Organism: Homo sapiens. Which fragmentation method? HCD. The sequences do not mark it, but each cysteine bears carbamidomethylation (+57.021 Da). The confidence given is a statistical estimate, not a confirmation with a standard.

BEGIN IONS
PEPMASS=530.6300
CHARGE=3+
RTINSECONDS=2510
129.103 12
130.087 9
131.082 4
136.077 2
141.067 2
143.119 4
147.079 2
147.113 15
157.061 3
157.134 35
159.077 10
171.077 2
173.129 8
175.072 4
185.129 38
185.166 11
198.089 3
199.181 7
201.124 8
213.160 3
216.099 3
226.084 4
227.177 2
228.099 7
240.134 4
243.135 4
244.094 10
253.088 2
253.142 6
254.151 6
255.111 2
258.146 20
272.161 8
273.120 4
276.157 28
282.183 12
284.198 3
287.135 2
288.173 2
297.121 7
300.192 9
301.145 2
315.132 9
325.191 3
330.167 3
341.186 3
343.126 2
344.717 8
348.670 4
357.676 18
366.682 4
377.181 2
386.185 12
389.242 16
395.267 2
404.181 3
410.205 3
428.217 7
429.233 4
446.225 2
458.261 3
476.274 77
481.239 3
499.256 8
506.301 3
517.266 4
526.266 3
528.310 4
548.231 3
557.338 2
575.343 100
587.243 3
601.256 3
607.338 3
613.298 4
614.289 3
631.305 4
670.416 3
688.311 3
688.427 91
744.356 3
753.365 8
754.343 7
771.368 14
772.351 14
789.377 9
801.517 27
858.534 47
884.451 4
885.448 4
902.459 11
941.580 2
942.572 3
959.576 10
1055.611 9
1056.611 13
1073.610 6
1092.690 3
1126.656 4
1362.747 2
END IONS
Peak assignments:
147.113	y1
276.157	y2
389.242	y3
476.274	y4
575.343	y5
288.173	y5^2
688.427	y6
344.717	y6^2
801.517	y7
858.534	y8
959.576	y9
185.129	b2
272.161	b3
446.225	b5
517.266	b6
631.305	b7
789.377	b9
902.459	b10
129.103	y1-H2O
130.087	y1-NH3
258.146	y2-H2O
458.261	y4-H2O
670.416	y6-H2O
941.580	y9-H2O
1055.611	y10-H2O
528.310	y10-H2O^2
1126.656	y11-H2O
254.151	b3-H2O
341.186	b4-H2O
428.217	b5-H2O
499.256	b6-H2O
613.298	b7-H2O
771.368	b9-H2O
772.351	b9-NH3
884.451	b10-H2O
157.134	a2
131.082	internal AS-CO
141.067	internal AS-H2O
147.079	internal SS-CO
157.061	internal SS-H2O
159.077	internal AS
173.129	internal SL-CO
175.072	internal SS
185.166	internal IV-CO
198.089	internal NT-H2O
199.181	internal LI-CO
201.124	internal SL
213.160	internal IV
216.099	internal NT
227.177	internal LI
243.135	internal LE
255.111	internal SAN-H2O
273.120	internal SAN
282.183	internal IVS-H2O
284.198	internal GLI
287.135	internal ANT
300.192	internal IVS
330.167	internal SLE
429.233	internal VSLE
885.448	b10-H2O M+1
Interpretation: IASSSANTGLIVSLEK
Assignment confidence: 90%
Modified residues: none
Elemental formula: C68H120N18O25
Monoisotopic mass: 1588.8672 Da
Explained intensity: 81%
Cleavages seen: 13 of 15
Protein: Ragulator complex protein LAMTOR3 (LAMTOR3, Q9UHA4)
Measured neutral mass: 1588.868 Da